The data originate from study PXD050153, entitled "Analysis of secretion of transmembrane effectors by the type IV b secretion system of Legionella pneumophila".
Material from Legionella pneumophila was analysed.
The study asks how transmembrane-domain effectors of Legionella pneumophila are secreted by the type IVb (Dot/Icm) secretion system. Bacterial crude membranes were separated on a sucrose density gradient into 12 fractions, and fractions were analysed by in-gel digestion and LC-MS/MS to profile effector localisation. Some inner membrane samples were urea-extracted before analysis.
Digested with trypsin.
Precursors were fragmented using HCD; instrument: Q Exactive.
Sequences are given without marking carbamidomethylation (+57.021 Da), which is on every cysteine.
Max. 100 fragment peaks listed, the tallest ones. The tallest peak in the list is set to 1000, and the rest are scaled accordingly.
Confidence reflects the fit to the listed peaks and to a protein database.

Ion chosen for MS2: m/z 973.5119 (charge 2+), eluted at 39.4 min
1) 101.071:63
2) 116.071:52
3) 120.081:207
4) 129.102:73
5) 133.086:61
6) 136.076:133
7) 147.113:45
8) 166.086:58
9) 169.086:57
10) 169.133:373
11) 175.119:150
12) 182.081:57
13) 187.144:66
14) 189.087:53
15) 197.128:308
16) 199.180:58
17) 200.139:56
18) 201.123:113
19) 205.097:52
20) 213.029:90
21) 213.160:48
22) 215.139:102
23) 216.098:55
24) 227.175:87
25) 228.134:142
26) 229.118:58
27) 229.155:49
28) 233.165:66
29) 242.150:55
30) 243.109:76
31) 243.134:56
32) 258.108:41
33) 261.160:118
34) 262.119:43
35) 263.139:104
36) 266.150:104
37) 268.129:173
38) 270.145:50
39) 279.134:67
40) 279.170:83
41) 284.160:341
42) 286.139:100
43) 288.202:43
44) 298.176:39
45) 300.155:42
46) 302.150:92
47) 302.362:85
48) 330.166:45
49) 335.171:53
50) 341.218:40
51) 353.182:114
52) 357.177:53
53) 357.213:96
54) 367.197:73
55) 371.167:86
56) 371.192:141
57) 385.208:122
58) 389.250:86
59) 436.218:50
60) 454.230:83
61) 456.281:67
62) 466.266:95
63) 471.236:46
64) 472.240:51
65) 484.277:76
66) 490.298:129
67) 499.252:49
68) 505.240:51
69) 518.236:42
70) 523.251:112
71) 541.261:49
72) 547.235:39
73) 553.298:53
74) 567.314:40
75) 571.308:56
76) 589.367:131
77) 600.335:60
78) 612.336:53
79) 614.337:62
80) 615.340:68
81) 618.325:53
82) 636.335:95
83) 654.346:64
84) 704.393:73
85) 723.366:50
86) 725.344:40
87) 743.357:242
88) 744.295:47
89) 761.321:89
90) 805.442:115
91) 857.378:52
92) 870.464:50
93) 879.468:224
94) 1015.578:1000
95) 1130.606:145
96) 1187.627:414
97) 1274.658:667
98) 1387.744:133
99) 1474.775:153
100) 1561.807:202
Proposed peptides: {"STPVSSLSGDPLTDVTTLR": "99%"}
Formula: C82H140N22O32 | Explained intensity: 59% | Precursor neutral mass: 1945.009 Da
Explained peaks: 169.133 internal-PV-CO, 175.119 y1, 187.144 internal-LT-CO, 189.087 b2, 197.128 internal-PV, 201.123 internal-SL, 215.139 internal-LT, 266.150 internal-PVS-H2O, 268.129 b3-H2O, 284.160 internal-PVS, 286.139 b3, 288.202 y2, 298.176 internal-TPV, 330.166 internal-LTD, 357.213 a4, 367.197 b4-H2O, 371.192 internal-PVSS, 385.208 b4, 389.250 y3, 454.230 b5-H2O, 472.240 b5, 484.277 internal-PVSSL, 490.298 y4, 541.261 b6-H2O, 571.308 internal-PVSSLS, 589.367 y5, 654.346 b7-H2O, 704.393 y6, 805.442 y7, 870.464 y17-H2O++, 879.468 y17++, 1015.578 y9, 1130.606 y10, 1187.627 y11, 1274.658 y12, 1387.744 y13, 1474.775 y14, 1561.807 y15